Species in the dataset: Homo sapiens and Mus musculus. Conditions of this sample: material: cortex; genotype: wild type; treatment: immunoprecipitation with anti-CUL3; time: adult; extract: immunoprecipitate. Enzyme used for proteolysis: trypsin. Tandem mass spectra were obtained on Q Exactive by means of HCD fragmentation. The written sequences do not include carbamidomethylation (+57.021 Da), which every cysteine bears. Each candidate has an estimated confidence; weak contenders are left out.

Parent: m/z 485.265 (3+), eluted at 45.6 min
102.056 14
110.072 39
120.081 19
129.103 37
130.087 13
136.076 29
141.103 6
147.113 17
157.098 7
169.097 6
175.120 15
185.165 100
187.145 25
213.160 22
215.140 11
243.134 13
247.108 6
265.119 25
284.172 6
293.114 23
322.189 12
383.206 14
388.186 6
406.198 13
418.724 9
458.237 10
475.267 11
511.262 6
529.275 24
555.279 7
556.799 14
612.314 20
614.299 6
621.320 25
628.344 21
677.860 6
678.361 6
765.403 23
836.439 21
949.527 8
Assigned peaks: H immonium = 110.072, y(1)-H2O = 129.103, y(1)-NH3 = 130.087, Y immonium = 136.076, y(1) = 147.113, a(2) = 185.165, b(2) = 213.160, IQ(+0.98)-CO internal = 215.140, IQ(+0.98) internal = 243.134, Q(+0.98)Y-CO internal = 265.119, y(2) = 284.172, Q(+0.98)Y internal = 293.114, LAH internal = 322.189, y(7)^2 = 383.206, IQ(+0.98)Y internal = 406.198, y(8)^2 = 418.724, y(4) = 458.237, y(9)^2 = 475.267, y(5)-H2O = 511.262, y(5) = 529.275, y(10)^2 = 556.799, y(11)-H2O^2 = 612.314, y(11)^2 = 621.320, y(6) = 628.344, y(12)^2 = 677.860, y(12)^2 isotope = 678.361, y(7) = 765.403, y(8) = 836.439, y(9) = 949.527
Sequences that fit:
* VIQ(+0.98)YLAHVASSHK (near certain, 99%)
Intensity explained: 83%
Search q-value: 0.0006
Stretches of unproven order: none